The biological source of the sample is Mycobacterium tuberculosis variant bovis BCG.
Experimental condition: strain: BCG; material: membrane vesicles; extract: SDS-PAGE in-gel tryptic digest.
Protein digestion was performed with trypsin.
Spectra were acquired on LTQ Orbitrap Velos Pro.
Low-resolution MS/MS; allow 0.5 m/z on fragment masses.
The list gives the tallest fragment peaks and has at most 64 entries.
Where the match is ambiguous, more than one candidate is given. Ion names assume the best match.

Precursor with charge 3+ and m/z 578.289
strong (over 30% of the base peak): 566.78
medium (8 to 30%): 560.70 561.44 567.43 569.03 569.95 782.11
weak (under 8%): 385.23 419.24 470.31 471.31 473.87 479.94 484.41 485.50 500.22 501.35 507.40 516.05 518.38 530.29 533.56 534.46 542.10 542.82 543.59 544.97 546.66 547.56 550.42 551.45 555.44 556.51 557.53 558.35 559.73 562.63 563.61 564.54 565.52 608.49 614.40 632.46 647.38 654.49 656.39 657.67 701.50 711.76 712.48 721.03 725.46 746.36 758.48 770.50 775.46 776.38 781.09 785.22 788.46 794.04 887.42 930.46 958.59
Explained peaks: 419.24 (y4), 470.31 (b5), 518.38 (y5), 647.38 (y6), 775.46 (y7), 776.38 (y7 isotope), 782.11 (y15++), 788.46 (b8), 887.42 (b9), 958.59 (b10)
Proposed sequence: AVIGETGC[Carbamidomethyl]VAQEVSQGK (90%)
Monoisotopic mass: 1731.8461 Da
Bonds covered: 8 of 16
Measured neutral mass: 1731.845 Da